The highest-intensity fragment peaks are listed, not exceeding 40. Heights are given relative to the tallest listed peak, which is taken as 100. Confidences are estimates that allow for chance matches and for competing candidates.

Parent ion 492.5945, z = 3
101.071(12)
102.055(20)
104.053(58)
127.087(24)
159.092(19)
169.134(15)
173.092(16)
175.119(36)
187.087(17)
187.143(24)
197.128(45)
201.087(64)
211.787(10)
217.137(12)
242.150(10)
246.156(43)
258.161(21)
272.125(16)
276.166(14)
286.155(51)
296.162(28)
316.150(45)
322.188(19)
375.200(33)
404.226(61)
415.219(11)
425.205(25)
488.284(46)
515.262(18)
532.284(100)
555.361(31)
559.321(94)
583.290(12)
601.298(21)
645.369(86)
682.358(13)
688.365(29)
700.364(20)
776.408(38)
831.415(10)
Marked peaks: 175.119: y1 +R | 276.166: y2 +T | 404.226: y3 +Q | 532.284: y4 +Q | 645.369: y5 +L | 776.408: y6 +M | 286.155: b2 +VW | 601.298: b5 +VSE | 700.364: b6 +V | 831.415: b7 +M | 515.262: y4-NH3 | 583.290: b5-H2O | 682.358: b6-H2O | 258.161: a2 | 242.150: int. LQ | 316.150: int. VSE | 415.219: int. VSEV | 101.071: Q immonium | 102.055: E immonium | 104.053: M immonium | 159.092: W immonium
Best match: VWVSEVMLQQTR
Assignment confidence: 99%
Calculated mass: 1474.7602 Da
Protein match: Adenine DNA glycosylase (mutY, O31584)
Taxon: Bacillus subtilis
Measured neutral mass: 1474.762 Da
Residues the ladder does not order: V1-W2, V3-E5

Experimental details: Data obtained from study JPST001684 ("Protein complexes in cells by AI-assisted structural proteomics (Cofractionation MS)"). The sample is from Bacillus subtilis subsp. subtilis str. 168. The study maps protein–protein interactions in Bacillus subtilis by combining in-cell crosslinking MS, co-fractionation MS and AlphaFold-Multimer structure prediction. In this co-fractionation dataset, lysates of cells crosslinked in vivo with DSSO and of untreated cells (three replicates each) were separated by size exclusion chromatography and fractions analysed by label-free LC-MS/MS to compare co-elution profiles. Experimental condition: strain: 168. Digest: trypsin. Spectra from Q Exactive.